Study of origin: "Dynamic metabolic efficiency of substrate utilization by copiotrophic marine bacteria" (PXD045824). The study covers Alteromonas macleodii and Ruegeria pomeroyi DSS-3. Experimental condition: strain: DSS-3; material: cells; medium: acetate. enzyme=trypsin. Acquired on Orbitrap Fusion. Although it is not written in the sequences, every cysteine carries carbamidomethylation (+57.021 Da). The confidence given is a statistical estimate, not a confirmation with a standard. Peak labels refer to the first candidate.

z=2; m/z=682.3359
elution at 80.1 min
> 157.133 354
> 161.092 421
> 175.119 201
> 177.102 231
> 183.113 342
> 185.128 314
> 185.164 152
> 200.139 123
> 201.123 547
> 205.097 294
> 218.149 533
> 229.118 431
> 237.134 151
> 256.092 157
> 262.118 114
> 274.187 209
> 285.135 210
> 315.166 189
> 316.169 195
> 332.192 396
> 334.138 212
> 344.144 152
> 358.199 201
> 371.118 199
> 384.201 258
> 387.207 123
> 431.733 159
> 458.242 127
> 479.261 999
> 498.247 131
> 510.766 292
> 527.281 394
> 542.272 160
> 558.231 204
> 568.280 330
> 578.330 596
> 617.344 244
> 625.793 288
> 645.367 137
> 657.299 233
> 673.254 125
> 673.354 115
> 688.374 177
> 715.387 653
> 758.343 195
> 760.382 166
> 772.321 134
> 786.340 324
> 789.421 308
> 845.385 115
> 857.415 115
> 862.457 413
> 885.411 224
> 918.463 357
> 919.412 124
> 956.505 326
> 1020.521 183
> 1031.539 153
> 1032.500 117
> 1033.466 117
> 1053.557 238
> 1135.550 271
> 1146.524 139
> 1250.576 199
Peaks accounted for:
* 218.149 = y2 +AK
* 332.192 = y3 +N
* 479.261 = y4 +F
* 578.330 = y5 +V
* 715.387 = y6 +H
* 358.199 = y6^2
* 862.457 = y7 +F
* 431.733 = y7^2
* 1020.521 = y9 +GT
* 510.766 = y9^2
* 1135.550 = y10 +D
* 568.280 = y10^2
* 1250.576 = y11 +D
* 625.793 = y11^2
* 229.118 = b2 +LD
* 344.144 = b3 +D
* 786.340 = b7
* 885.411 = b8 +V
* 1146.524 = b10 +FN
* 200.139 = y2-18
* 315.166 = y3-17
* 201.123 = a2
* 758.343 = a7
* 857.415 = a8
* 237.134 = int. HV
* 262.118 = int. FN
* 285.135 = int. FH
* 384.201 = int. FHV
* 498.247 = int. HVFN
Proposed sequence: LDDGTFHVFNAK (almost certain)
Calculated monoisotopic mass: 1362.6568 Da
Explained intensity: 54%
Bonds covered: 9 of 11
From protein: Succinate dehydrogenase flavoprotein subunit (sdhA, Q5LXE8)
Residues: 189-200
Organism: Ruegeria pomeroyi
Neutral mass: 1362.657 Da